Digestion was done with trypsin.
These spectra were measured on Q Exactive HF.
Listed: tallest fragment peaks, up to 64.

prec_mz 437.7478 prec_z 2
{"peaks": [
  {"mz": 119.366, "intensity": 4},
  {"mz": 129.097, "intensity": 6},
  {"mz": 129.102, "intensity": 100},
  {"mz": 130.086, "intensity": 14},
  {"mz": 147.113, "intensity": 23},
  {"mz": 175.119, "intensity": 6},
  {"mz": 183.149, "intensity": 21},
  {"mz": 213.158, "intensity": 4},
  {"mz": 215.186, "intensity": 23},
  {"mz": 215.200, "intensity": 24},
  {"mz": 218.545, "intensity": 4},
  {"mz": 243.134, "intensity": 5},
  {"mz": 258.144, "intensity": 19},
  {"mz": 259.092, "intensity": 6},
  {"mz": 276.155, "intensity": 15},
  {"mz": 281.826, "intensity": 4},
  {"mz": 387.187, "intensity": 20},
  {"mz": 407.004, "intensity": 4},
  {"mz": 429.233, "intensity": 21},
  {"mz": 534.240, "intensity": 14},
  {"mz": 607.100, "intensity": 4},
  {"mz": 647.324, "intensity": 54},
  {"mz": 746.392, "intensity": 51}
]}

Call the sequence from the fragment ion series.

The precursor ion (m/z 437.7478, charge 2+) has a neutral mass of 873.481 Da.

y ions read from the C-terminal end; the starting point is water plus a proton (19.018):
y1 147.113: +128.095 = K
y2 276.155: +129.042 = E
y4 534.240: +258.085 = tentatively E + E
y5 647.324: +113.084 = L/I
y6 746.392: +99.068 = V
Last y ion to whole peptide (MH+): 128.10 = K

Reading, N- to C-terminus: KVL(258.085 Da)EK (unresolved stretches are given as masses). Read L as L or I.

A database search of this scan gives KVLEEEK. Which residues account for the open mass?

258.085 = EE (calculated 258.085)
Peptide mass: 873.481 Da (calculated).

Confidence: almost certain, 99%
Assigned peaks: 129.102 y1-H2O | 130.086 y1-NH3 | 147.113 y1 | 213.158 int VL | 243.134 int LE | 258.144 y2-H2O | 259.092 int EE | 276.155 y2 | 387.187 y3-H2O | 429.233 p-NH3++ | 534.240 y4 | 647.324 y5 | 746.392 y6